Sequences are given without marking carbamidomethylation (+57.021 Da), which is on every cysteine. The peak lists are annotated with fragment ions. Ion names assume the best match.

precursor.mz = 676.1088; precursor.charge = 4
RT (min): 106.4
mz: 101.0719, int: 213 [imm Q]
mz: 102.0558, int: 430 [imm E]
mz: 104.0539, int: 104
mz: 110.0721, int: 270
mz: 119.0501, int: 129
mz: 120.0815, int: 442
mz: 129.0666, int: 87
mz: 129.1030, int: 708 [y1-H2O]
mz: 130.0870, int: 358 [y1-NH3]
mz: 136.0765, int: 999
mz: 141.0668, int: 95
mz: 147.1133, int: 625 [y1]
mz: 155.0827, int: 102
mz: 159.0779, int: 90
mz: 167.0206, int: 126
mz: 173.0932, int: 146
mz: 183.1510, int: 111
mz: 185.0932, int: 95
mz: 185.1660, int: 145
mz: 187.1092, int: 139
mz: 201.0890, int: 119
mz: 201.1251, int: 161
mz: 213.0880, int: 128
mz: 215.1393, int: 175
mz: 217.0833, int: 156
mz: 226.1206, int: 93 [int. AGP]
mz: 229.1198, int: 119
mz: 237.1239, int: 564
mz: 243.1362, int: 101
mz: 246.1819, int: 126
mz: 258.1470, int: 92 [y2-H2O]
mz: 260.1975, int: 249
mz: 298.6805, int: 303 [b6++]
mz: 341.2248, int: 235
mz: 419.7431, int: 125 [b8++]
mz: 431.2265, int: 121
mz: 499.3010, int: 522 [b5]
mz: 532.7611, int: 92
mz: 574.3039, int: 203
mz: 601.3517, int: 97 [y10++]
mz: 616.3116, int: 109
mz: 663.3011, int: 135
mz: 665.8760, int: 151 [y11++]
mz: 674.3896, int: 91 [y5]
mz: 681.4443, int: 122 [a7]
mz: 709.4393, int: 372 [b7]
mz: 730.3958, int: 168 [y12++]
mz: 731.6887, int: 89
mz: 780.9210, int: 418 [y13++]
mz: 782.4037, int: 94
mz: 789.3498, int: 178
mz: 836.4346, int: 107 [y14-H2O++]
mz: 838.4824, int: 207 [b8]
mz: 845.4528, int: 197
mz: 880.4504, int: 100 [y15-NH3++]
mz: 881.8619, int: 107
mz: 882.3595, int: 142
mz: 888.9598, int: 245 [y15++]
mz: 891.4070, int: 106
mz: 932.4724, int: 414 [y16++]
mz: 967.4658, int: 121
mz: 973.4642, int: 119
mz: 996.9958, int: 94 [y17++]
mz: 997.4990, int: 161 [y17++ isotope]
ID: LRTAGPLESSETEEASQLKERLEK [high]
Elemental formula: C113H193N33O43
Monoisotopic mass: 2700.3930 Da
Mass error: +4.8 ppm
Share of listed intensity explained: 47%
Cleavages seen: 11 of 23

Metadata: Source species: Homo sapiens. Conditions of this sample: method: Q Exactive, LC-MS/MS. Proteolysis was carried out with trypsin. The experiment used HCD for fragmentation.